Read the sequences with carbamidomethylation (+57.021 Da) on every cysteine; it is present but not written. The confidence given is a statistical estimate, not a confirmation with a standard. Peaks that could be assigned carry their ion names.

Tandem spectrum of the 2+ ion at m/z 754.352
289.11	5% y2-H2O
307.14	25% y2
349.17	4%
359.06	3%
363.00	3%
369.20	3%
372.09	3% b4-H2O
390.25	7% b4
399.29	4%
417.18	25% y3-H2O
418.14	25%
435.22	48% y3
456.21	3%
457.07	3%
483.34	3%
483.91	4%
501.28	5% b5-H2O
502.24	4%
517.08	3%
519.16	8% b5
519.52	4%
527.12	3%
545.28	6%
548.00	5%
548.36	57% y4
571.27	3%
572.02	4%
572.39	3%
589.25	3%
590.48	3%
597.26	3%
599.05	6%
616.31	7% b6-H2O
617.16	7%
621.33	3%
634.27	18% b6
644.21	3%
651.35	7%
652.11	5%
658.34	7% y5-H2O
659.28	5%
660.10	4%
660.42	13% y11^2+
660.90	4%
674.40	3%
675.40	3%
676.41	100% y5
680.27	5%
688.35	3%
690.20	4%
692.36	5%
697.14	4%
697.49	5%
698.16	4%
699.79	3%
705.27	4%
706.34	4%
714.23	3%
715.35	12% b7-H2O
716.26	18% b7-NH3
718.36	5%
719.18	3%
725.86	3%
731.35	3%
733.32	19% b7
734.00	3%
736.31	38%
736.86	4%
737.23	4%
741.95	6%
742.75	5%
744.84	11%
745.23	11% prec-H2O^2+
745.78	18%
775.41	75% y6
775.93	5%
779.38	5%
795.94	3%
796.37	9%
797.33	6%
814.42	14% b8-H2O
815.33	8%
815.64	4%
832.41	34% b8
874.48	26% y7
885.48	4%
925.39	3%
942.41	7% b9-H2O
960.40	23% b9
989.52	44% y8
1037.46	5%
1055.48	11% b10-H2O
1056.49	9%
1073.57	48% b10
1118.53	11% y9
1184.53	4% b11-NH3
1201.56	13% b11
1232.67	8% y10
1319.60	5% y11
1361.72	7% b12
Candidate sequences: {"TSSNEDVVQIQCK": "99%"}
PTMs: only the fixed ones; Chemical formula: C60H102N18O25S; Explained intensity: 67%; Cleavages seen: 11 of 12; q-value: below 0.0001; Taxon: Prymnesium parvum; Measured neutral mass: 1506.689 Da

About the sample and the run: Source organism: Prymnesium parvum. Sample details: strain: 12B1; material: lyophilized cell pellet; extract: tryptic peptides (urea/SDS lysate). Digestion protease: trypsin. Instrument: Orbitrap Fusion (fragmentation by CID). MS2 resolution: low (0.5 m/z tolerance).